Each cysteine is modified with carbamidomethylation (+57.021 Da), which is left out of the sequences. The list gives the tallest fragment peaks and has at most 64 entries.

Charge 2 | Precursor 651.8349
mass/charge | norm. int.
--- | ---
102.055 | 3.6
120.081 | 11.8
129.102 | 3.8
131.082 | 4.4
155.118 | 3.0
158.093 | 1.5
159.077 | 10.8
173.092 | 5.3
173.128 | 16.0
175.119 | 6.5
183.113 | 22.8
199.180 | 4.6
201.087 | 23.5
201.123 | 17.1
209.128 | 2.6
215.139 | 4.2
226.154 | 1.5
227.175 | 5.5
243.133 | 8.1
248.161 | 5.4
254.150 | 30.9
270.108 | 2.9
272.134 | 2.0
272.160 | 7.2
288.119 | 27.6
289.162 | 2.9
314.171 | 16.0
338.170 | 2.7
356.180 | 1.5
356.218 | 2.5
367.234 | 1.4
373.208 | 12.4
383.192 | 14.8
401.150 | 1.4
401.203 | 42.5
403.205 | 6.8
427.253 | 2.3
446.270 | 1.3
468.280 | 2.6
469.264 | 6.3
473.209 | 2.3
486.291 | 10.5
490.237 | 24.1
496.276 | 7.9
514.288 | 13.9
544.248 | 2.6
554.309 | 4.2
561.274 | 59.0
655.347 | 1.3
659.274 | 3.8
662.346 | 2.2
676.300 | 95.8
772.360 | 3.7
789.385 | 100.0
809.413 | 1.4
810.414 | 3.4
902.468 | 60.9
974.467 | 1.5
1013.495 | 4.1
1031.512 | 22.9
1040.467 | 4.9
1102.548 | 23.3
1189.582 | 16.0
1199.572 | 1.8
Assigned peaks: 175.12 (y1+); 289.16 (y2+); 403.21 (y3+); 490.24 (y4+); 561.27 (y5+); 676.30 (y6+); 789.39 (y7+); 902.47 (y8+); 1031.51 (y9+); 1102.55 (y10+); 1189.58 (y11+); 201.12 (b2+); 272.16 (b3+); 401.20 (b4+); 514.29 (b5+); 158.09 (y1-NH3+); 272.13 (y2-NH3+); 473.21 (y4-NH3+); 544.25 (y5-NH3+); 659.27 (y6-NH3+); 772.36 (y7-NH3+); 1013.50 (y9-H2O+); 183.11 (b2-H2O+); 254.15 (b3-H2O+); 383.19 (b4-H2O+); 496.28 (b5-H2O+); 173.13 (a2+); 373.21 (a4+); 486.29 (a5+); 131.08 (internal SA-CO); 159.08 (internal SA); 173.09 (internal AE-CO); 199.18 (internal LL-CO); 201.09 (internal AE); 215.14 (internal EL-CO); 227.18 (internal LL); 243.13 (internal EL); 270.11 (internal SAE-H2O); 288.12 (internal SAE); 314.17 (internal AEL); 356.22 (internal ELL); 427.25 (internal AELL); 102.06 (immonium E)
Proposed peptide: LSAELLDASNNR
P(correct): 99%
Mods: none; Chemical formula: C53H91N17O21; Theoretical neutral mass: 1301.6575 Da; Error: -1.8 ppm; Share of listed intensity explained: 92%; Neutral mass: 1301.655 Da; Stretches of unproven order: none

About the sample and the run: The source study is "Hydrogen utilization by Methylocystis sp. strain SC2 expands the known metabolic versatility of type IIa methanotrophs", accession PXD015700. Organism: Methylocystis hydrogenophila. Digested with trypsin. Measurements were performed with Q Exactive as the instrument.